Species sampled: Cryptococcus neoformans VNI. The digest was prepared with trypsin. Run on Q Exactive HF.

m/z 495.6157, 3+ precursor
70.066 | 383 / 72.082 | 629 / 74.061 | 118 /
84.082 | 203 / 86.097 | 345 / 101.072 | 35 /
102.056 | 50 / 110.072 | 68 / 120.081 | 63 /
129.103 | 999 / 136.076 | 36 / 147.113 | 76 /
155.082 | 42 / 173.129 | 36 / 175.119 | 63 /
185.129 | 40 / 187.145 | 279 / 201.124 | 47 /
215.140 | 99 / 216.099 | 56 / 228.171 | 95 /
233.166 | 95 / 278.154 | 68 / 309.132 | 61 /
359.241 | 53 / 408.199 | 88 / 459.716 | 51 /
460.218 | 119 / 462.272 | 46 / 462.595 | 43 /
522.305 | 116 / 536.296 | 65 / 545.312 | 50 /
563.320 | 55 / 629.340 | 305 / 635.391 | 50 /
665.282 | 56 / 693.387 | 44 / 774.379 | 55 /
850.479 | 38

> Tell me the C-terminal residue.
Arginine [R].

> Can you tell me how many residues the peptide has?
14 amino acid residues.

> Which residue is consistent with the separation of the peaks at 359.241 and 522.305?
Spacing 163.064 -> tyrosine (Y), residue mass 163.063.

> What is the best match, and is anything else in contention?
VKGGGHVSQLYALR (0.99)

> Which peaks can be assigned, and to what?
y1 175.119; y3 359.241; y4 522.305; y5 635.391; y7 850.479; y12 2+ 629.340; y13 2+ 693.387; y13 3+ 462.595; b2 228.171; b6 536.296; internal-GGGH 309.132; imm V 72.082; imm K-NH3 84.082; imm L/I 86.097; imm Q 101.072; imm H 110.072; imm Y 136.076